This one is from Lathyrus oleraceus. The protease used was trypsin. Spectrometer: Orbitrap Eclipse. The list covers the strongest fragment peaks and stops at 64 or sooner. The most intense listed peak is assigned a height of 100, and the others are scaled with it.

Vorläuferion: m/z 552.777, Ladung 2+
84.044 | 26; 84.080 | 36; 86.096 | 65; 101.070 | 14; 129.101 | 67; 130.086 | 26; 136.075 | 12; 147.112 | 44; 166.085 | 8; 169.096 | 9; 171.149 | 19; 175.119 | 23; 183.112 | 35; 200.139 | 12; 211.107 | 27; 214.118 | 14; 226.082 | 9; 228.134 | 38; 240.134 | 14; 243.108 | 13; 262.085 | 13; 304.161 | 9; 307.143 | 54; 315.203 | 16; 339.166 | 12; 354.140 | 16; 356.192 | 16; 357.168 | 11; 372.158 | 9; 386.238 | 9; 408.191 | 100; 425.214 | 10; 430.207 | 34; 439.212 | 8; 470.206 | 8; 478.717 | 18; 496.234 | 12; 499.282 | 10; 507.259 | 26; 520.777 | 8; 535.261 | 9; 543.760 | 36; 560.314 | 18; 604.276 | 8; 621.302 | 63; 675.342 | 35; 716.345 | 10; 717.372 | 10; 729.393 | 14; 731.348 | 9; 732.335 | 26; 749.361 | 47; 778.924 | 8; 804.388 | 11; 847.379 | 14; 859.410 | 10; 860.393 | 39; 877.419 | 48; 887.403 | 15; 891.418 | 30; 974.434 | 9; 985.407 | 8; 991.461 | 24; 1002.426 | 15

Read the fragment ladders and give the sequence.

Neutral mass 1103.539 Da (precursor m/z 552.777, 2+).

From a start of water plus a proton (19.018), the y ions read from the C-terminal end:
y1 147.112: +128.094 = K
y2 307.143: +160.031 = C(+57.02)
y3 408.191: +101.048 = T
y4 507.259: +99.068 = V
y5 621.302: +114.043 = N
y6 749.361: +128.059 = Q
y7 877.419: +128.058 = Q
y8 991.461: +114.042 = N
Final y -> MH+: 113.09 = L/I

Beginning at a proton (1.007), read the b ions from the N-terminus:
b2 228.134: +227.127 = possibly A + R, or L/I + N, or Q + V (order not shown)
b3 356.192: +128.058 = Q

Record: peptide LNQQNVTC(cam)K, matched; mass 1103.539 Da, calculated. These steps cannot tell L from I.

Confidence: 99%
Peak identities:
imm. Q-17 84.044
imm. K-17 84.080
imm. L/I 86.096
imm. Q 101.070
y1-18 129.101
y1-17 130.086
y1 147.112
a2 200.139
b2-17 211.107
internal-NV 214.118
b2 228.134
internal-NQ 243.108
internal-TC(cam) 262.085
y2 307.143
b3-17 339.166
b3 356.192
y3 408.191
y7-18^2 430.207
y7^2 439.212
y8^2 496.234
y4 507.259
y5-17 604.276
y5 621.302
y6-18 731.348
y6-17 732.335
y6 749.361
y7-18 859.410
y7-17 860.393
y7 877.419
y8-17 974.434
y8 991.461